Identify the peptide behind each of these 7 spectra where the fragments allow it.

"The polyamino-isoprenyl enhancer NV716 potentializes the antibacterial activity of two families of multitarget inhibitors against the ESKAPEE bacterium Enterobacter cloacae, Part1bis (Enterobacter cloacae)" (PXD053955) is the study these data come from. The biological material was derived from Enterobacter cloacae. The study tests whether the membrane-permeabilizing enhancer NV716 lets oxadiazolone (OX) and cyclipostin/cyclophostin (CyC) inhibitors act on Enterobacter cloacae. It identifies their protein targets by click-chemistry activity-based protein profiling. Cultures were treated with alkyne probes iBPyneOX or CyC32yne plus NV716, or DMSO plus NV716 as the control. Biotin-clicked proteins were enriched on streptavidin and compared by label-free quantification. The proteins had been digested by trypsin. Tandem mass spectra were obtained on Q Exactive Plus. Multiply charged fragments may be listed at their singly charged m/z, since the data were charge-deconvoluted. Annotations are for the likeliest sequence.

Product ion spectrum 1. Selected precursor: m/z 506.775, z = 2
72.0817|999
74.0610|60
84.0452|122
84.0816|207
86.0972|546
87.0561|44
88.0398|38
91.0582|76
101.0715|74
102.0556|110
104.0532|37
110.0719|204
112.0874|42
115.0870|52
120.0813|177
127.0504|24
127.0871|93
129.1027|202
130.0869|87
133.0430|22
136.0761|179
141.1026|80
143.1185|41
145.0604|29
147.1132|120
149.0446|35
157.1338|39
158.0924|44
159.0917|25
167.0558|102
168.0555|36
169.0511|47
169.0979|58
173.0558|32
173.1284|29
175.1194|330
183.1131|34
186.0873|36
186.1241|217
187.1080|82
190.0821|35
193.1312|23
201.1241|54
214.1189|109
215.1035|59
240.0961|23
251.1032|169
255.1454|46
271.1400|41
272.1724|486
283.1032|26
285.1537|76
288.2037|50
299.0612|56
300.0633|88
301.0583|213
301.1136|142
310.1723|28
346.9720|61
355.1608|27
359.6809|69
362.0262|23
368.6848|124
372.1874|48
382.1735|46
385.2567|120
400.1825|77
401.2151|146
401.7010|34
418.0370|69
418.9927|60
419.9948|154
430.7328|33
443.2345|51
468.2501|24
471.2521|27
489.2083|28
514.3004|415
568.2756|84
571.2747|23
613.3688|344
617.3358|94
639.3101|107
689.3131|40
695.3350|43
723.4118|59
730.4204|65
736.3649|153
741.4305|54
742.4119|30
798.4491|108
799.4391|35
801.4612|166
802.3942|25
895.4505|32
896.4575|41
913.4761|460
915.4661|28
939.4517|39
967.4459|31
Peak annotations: y(1) (175.1194), y(2) (272.1724), y(3) (401.2151), y(4) (514.3004), y(5) (613.3688), y(6) (741.4305), y(7) (798.4491), y(8) (913.4761), b(2) (215.1035), b(4) (400.1825), y(1)-NH3 (158.0924), y(2)-NH3 (255.1454), y(6)-H2O (723.4118), y(8)-NH3 (896.4575), b(4)-H2O (382.1735), a(2) (187.1080), a(4) (372.1874), internal-N[Deamidated]G-CO (145.0604), internal-N[Deamidated]G (173.0558), internal-GQ (186.0873), internal-N[Deamidated]GQ (301.1136), imm(V) (72.0817), imm(E-H2O) (84.0452), imm(L/I) (86.0972), imm(Q) (101.0715), imm(E) (102.0556), imm(R-NH3) (112.0874)
Candidate: VN[Deamidated]GQVIEPR
Estimated confidence: very high
Could also be: none
Molecular formula: C43H73N13O15

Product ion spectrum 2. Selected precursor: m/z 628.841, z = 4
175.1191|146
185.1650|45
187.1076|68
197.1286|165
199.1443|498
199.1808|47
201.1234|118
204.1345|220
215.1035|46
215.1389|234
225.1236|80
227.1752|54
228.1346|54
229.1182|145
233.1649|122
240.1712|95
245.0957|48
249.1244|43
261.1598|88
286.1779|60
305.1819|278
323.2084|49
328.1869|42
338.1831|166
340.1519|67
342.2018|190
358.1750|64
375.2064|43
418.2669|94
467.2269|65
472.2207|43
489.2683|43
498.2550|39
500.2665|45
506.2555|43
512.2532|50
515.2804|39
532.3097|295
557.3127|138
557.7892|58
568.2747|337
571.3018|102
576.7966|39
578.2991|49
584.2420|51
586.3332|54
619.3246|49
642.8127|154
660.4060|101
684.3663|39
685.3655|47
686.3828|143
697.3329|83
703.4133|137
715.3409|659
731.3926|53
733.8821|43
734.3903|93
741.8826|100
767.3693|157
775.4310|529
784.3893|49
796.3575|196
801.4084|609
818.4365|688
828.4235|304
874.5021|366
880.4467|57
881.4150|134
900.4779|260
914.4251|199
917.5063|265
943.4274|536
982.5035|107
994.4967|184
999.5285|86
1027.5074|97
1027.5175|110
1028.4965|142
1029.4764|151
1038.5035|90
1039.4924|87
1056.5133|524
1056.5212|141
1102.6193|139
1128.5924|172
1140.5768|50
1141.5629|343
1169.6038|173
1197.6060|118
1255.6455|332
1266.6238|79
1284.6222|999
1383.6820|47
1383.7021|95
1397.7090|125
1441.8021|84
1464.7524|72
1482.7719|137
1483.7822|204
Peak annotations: y(2) (204.1345), y(3) (305.1819), y(4) (418.2669), y(5) (532.3097), y(6) (703.4133), y(7) (818.4365), y(8) (917.5063), b(2) (199.1443), b(3) (286.1779), b(9) (881.4150), b(10) (994.4967), b(11) (1141.5629), b(13)^2 (684.3663), b(14) (1482.7719), b(14)^2 (741.8826), y(2)-NH3 (187.1076), y(4)-NH3^2 (201.1234), y(5)-NH3 (515.2804), y(7)-NH3 (801.4084), y(8)-NH3 (900.4779), y(10)-NH3 (1128.5924), b(14)-H2O (1464.7524), b(18)-NH3^2 (982.5035), internal-DLV (328.1869), internal-LLD (342.2018), internal-FLLD (489.2683), b(14)+i (1483.7822)
Candidate: VVSGGTENHLFLLDLVDK[Carbamyl]NLTGK
Estimated confidence: high
Could also be: none
Molecular formula: C111H182N30O36
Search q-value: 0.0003

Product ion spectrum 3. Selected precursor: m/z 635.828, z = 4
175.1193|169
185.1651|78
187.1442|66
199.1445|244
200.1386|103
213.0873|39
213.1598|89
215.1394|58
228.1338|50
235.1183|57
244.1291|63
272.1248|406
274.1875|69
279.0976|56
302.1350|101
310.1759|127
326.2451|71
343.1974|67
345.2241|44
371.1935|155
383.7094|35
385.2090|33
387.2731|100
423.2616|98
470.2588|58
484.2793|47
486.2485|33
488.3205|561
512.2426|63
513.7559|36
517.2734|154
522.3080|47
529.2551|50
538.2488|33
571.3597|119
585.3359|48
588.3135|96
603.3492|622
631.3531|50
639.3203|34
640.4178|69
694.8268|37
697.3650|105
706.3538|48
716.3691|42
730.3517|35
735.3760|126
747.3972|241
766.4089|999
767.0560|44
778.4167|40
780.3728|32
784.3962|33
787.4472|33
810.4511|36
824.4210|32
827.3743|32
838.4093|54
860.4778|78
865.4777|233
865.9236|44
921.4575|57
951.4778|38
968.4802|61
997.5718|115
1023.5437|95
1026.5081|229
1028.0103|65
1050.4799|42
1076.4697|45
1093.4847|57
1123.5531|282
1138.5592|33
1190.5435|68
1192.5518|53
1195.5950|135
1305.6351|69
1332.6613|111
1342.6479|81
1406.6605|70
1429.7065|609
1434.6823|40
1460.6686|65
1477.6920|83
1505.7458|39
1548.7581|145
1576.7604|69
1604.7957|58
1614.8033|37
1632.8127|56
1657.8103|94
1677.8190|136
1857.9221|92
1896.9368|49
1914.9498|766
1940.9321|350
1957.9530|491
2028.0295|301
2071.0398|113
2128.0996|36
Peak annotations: y(1) (175.1193), y(2) (274.1875), y(3) (387.2731), y(4) (488.3205), y(5) (603.3492), y(6) (766.4089), y(6)^2 (383.7094), y(7) (865.4777), y(9) (1023.5437), y(11) (1195.5950), y(12) (1332.6613), y(13) (1429.7065), y(17) (1957.9530), y(18) (2071.0398), b(2) (199.1445), b(4) (371.1935), b(5) (470.2588), b(15) (1604.7957), b(16)^2 (838.4093), y(5)-H2O (585.3359), y(13)-H2O^2 (706.3538), y(14)-H2O (1548.7581), y(17)-NH3 (1940.9321), b(16)-H2O (1657.8103), a(4) (343.1974), internal-VI-CO (185.1651), internal-TI-CO (187.1442), internal-VI (213.1598), internal-TI (215.1394), internal-HP (235.1183), internal-VGD (272.1248), internal-YD (279.0976), internal-GDVI (385.2090), internal-GK[Carbamyl]YH (529.2551)
Candidate: VVGDVIGK[Carbamyl]YHPHGDSAVYDTIVR
Estimated confidence: high
Could also be: none
Molecular formula: C113H174N32O35
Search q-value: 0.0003

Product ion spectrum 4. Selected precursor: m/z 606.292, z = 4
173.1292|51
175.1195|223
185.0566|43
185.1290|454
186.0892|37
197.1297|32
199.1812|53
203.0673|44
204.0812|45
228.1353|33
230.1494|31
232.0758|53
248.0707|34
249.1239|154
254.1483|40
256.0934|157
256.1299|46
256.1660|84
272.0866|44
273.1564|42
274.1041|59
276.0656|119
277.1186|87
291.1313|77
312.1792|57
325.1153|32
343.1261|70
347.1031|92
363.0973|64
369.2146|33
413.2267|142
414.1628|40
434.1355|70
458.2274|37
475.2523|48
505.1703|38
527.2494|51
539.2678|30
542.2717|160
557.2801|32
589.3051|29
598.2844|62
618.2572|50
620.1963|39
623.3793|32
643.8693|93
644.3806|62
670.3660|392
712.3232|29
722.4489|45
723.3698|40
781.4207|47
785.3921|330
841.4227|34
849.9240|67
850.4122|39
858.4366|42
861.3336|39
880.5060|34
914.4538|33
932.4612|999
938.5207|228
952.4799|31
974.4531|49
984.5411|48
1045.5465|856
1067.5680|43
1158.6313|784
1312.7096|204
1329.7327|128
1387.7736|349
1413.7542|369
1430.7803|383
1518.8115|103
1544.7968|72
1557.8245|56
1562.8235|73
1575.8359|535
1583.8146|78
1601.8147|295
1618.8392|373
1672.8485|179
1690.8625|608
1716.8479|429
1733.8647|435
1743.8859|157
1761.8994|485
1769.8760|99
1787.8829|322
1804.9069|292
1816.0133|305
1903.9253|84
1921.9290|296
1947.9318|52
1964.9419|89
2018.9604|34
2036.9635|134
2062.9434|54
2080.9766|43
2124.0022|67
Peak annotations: y(1) (175.1195), y(2) (312.1792), y(3) (413.2267), y(4) (542.2717), y(5) (670.3660), y(6) (785.3921), y(7) (932.4612), y(8) (1045.5465), y(9) (1158.6313), y(10) (1329.7327), y(11) (1430.7803), y(12)^2 (781.4207), y(13) (1618.8392), y(14) (1733.8647), y(15) (1804.9069), y(16) (1964.9419), b(2) (185.1290), b(3) (256.1660), b(5) (458.2274), b(6) (618.2572), y(7)-H2O (914.4538), y(10)-NH3 (1312.7096), y(11)-NH3 (1413.7542), y(12)-NH3 (1544.7968), y(13)-NH3 (1601.8147), y(14)-NH3 (1716.8479), y(14)-H2O^2 (858.4366), y(15)-NH3 (1787.8829), y(16)-NH3^2 (974.4531), y(17)-NH3 (2062.9434), internal-SD-H2O (185.0566), internal-SD (203.0673), internal-C[Carbamidomethyl]A-CO (204.0812), internal-C[Carbamidomethyl]A (232.0758), internal-DC[Carbamidomethyl]-CO (248.0707), internal-ASD-H2O (256.0934), internal-TK[Carbamyl] (273.1564), internal-ASD (274.1041), internal-DC[Carbamidomethyl] (276.0656), internal-DC[Carbamidomethyl]A (347.1031), internal-SDC[Carbamidomethyl] (363.0973), internal-ASDC[Carbamidomethyl] (434.1355)
Candidate: AIASDC[Carbamidomethyl]ADGMTK[Carbamyl]LIFDKETHR
Estimated confidence: high
Could also be: none
Molecular formula: C101H164N30O35S2
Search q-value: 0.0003

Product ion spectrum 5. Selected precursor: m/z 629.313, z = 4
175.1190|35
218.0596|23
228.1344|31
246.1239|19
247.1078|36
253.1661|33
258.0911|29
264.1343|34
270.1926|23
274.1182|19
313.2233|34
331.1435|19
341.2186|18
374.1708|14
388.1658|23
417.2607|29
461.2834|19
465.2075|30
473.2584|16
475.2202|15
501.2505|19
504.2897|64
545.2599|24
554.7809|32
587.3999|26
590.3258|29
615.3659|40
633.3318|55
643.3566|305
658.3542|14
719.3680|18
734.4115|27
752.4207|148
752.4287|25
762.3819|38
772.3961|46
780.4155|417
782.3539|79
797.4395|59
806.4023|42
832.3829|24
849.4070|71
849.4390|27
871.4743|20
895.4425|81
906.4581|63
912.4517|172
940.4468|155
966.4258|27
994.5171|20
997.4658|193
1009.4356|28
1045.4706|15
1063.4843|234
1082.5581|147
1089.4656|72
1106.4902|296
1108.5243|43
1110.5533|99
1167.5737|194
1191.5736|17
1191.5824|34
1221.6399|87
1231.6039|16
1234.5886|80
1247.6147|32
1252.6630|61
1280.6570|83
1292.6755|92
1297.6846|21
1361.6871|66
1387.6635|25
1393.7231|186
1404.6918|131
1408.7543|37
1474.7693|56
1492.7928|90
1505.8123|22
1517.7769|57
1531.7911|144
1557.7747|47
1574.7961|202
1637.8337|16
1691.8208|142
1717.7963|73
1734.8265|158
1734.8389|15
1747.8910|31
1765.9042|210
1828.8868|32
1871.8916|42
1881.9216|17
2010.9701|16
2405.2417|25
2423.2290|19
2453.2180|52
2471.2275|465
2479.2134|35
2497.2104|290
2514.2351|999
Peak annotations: y(1) (175.1190), y(4) (504.2897), y(5) (633.3318), y(6) (762.3819), y(7) (849.4070), y(8) (1009.4356), y(9) (1106.4902), y(10) (1234.5886), y(12) (1404.6918), y(13) (1517.7769), y(14) (1574.7961), y(15) (1734.8265), y(16) (1871.8916), b(2) (270.1926), b(3) (417.2607), b(5) (643.3566), b(6) (780.4155), b(7) (940.4468), b(8) (997.4658), b(9) (1110.5533), b(10) (1167.5737), b(11) (1280.6570), b(12) (1408.7543), b(13) (1505.8123), b(16) (1881.9216), b(17) (2010.9701), y(7)-NH3 (832.3829), y(9)-NH3 (1089.4656), y(12)-NH3 (1387.6635), y(14)-NH3 (1557.7747), y(15)-NH3 (1717.7963), b(2)-NH3 (253.1661), a(5) (615.3659), a(6) (752.4207), a(7) (912.4517), a(9) (1082.5581), a(11) (1252.6630), precursor (2514.2351), internal-GIG (228.1344), internal-C[Carbamidomethyl]GI (331.1435), internal-GIGI (341.2186), internal-FPE (374.1708), internal-C[Carbamidomethyl]GIG (388.1658)
Candidate: IRFPEHC[Carbamidomethyl]GIGIKPC[Carbamidomethyl]SEEGTK[Carbamyl]R
Estimated confidence: high
Could also be: none
Molecular formula: C106H172N34O33S2
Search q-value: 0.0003

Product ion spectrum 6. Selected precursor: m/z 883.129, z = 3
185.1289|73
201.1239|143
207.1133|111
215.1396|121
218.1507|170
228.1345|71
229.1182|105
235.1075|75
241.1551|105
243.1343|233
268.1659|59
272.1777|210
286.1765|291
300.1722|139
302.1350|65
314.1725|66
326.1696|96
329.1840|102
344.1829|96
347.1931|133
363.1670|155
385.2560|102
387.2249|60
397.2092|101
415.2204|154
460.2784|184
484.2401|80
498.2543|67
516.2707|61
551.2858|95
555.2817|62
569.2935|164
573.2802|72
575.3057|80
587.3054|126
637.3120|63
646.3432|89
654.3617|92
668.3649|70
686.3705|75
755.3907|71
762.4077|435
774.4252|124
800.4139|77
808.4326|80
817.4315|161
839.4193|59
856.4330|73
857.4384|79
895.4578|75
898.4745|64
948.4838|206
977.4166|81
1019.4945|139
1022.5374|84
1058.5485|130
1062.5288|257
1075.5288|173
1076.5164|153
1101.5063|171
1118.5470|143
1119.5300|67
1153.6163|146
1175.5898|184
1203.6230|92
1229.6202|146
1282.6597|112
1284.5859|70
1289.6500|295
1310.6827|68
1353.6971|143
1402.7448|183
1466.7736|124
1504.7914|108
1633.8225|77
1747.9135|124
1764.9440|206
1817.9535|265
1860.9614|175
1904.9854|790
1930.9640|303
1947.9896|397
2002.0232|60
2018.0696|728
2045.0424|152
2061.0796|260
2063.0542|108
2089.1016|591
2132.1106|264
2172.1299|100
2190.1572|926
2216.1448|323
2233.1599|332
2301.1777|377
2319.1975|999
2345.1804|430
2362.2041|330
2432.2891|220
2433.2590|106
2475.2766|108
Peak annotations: nothing assigned
Candidate: unknown

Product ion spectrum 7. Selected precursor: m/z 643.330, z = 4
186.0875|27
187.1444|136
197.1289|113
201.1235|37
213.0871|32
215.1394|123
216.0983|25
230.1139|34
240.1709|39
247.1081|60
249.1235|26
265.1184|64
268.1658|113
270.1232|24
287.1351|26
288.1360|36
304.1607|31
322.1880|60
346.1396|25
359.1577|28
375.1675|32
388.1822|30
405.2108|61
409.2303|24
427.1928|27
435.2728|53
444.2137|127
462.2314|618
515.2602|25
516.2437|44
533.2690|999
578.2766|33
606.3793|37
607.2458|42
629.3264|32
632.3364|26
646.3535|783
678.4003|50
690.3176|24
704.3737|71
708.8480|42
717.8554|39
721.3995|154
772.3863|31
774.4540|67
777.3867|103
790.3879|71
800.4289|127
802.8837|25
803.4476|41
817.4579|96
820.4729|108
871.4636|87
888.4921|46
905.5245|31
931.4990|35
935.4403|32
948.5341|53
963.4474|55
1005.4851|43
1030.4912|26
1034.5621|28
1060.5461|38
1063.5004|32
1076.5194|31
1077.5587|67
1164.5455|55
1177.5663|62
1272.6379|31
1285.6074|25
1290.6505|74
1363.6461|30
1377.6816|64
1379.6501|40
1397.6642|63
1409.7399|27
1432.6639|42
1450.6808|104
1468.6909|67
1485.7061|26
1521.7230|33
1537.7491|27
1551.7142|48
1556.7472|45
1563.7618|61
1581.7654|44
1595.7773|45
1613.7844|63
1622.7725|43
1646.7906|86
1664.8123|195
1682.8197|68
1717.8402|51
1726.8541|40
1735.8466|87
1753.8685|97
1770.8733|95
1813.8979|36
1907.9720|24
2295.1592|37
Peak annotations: y(2) (304.1607), y(3) (405.2108), y(4) (462.2314), y(5) (533.2690), y(6) (646.3535), y(7) (817.4579), y(7)^2 (409.2303), y(8) (888.4921), b(2) (215.1394), b(9) (1030.4912), b(10) (1177.5663), b(11) (1290.6505), b(12) (1377.6816), b(13)^2 (717.8554), b(14) (1581.7654), b(15) (1682.8197), b(16) (1753.8685), y(2)-NH3 (287.1351), y(3)-NH3 (388.1822), y(5)-H2O (515.2602), y(5)-NH3 (516.2437), y(6)-NH3 (629.3264), y(7)-NH3 (800.4289), y(8)-NH3 (871.4636), b(2)-H2O (197.1289), b(3)-H2O (268.1658), b(11)-H2O (1272.6379), b(13)-H2O^2 (708.8480), b(14)-H2O (1563.7618), b(15)-H2O (1664.8123), b(16)-H2O (1735.8466), a(2) (187.1444), internal-LS (201.1235), internal-SQ (216.0983), internal-QT (230.1139), internal-FT (249.1235), internal-AGTE (359.1577)
Candidate: LTASQTQYHFLSGFTAK[Carbamyl]LAGTER
Estimated confidence: high
Could also be: none
Molecular formula: C114H176N32O36
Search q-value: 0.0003